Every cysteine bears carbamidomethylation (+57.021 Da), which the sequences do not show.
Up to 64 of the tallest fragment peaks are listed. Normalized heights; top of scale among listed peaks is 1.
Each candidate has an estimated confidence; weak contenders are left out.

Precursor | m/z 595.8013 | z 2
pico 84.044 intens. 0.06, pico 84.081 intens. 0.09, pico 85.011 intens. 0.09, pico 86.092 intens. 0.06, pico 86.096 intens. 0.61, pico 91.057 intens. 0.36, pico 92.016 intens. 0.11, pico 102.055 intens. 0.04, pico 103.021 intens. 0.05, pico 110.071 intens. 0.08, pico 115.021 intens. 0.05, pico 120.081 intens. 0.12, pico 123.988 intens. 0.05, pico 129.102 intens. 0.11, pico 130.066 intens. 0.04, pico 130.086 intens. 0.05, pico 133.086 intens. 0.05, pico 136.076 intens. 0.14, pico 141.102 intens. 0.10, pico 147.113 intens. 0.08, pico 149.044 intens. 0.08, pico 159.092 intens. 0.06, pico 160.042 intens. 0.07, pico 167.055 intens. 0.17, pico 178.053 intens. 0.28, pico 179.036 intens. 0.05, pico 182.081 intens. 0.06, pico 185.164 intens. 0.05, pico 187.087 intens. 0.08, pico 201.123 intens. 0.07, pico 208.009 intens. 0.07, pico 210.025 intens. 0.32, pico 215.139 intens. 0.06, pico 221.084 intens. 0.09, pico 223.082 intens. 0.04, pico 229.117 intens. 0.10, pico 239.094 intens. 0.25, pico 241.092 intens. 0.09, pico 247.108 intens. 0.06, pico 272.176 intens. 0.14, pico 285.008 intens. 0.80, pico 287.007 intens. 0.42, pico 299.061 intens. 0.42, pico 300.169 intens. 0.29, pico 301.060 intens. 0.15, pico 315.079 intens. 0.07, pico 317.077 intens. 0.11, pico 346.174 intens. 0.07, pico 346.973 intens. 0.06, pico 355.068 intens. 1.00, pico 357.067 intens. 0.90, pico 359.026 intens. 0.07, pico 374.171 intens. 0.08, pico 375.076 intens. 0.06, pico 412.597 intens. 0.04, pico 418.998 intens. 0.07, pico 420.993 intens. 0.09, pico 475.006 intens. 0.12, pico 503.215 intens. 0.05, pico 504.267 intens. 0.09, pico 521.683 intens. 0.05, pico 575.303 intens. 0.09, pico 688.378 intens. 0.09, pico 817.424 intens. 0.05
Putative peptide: (-17.03)-QYVELADLEK (99%)
Calculated monoisotopic mass: 1189.5867 Da | Matched intensity: 18% | Cleavages seen: 5 of 9 | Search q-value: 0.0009 | Species: Mus musculus | Observed mass: 1189.588 Da
Labelled peaks:
147.113: y1
504.267: y4
575.303: y5
688.378: y6
817.424: y7
374.171: b3
503.215: b4
129.102: y1-H2O
130.086: y1-NH3
84.044: a1
247.108: a2
346.174: a3
84.081: immonium K-NH3
86.096: immonium L/I
102.055: immonium E
136.076: immonium Y

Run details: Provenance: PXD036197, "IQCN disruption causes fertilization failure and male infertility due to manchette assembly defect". Species of origin: Mus musculus. Recorded for this sample: strain: C57BL/6J; material: testis; time: 8 weeks of age; extract: calmodulin immunoprecipitation eluate. Peptides were generated by digestion with trypsin. Instrument = Q Exactive HF. Fragments with a clear isotope pattern were recalculated as singly charged ions.